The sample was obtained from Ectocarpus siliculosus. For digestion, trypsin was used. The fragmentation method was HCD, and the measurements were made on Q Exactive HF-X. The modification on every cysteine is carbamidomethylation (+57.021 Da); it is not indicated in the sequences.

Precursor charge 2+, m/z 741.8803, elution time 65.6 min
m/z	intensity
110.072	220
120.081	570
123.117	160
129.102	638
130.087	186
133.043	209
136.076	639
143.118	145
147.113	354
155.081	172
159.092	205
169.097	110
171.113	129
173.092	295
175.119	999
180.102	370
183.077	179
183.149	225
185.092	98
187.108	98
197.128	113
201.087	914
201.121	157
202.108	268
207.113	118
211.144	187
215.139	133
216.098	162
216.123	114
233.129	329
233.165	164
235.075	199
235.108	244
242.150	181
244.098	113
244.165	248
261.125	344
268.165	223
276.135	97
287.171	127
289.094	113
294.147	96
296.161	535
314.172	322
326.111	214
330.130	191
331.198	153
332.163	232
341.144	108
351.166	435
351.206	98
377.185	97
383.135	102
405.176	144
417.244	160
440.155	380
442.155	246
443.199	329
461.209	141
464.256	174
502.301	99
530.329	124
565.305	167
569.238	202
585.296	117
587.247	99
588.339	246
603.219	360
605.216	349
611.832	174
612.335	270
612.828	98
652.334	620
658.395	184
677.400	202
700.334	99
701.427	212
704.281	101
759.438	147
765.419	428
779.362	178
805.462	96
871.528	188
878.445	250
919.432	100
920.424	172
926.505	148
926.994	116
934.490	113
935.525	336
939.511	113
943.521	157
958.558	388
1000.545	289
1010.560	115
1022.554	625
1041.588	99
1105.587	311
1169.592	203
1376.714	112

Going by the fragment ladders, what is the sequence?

In neutral form, the 2+ precursor at m/z 741.8803 has a mass of 1481.746 Da.

Reading from the C-terminal end, the y series starts at water plus a proton (19.018):
y1 147.113: +128.095 = K
y2 294.147: +147.034 = M(+15.99)
y3 351.166: +57.019 = G
y4 464.256: +113.090 = L/I
y5 565.305: +101.049 = T
y6 652.334: +87.029 = S
y7 765.419: +113.085 = L/I
y9 935.525: +170.106 = tentatively A + V, or G + L/I, order unknown
y10 1022.554: +87.029 = S
y11 1169.592: +147.038 = M(+15.99)
Delta mass, final y ion to intact peptide (MH+): 313.16 = a stretch of undetermined residues

b series from the N-terminal end, starting value H+ (1.007):
b2 201.087: +200.080 = tentatively A + E, order unknown
b3 314.172: +113.085 = L/I
b4 461.209: +147.037 = M(+15.99)

Together the steps give [gap 200.080]LM(ox)S[gap 170.106]LSTLGM(ox)K, with each open stretch written as its mass. Each L may be isoleucine.

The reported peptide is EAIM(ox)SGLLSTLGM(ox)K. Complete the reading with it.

- EA: calculated 200.080, observed 200.080
- GL: calculated 170.106, observed 170.106
The whole peptide comes to 1481.747 Da, against 1481.746 measured.

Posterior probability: 0.99
Assigned peaks:
* 147.11 = y(1)
* 294.15 = y(2)
* 351.17 = y(3)
* 464.26 = y(4)
* 565.31 = y(5)
* 652.33 = y(6)
* 765.42 = y(7)
* 935.53 = y(9)
* 1022.55 = y(10)
* 1169.59 = y(11)
* 585.30 = y(11)(2+)
* 201.09 = b(2)
* 314.17 = b(3)
* 461.21 = b(4)
* 129.10 = y(1)-18
* 130.09 = y(1)-17
* 287.17 = y(3)-64
* 588.34 = y(6)-64
* 871.53 = y(9)-64
* 958.56 = y(10)-64
* 1105.59 = y(11)-64
* 183.08 = b(2)-18
* 296.16 = b(3)-18
* 443.20 = b(4)-18
* 587.25 = b(6)-18
* 700.33 = b(7)-18
* 173.09 = a(2)
* 332.16 = internal AIM(ox)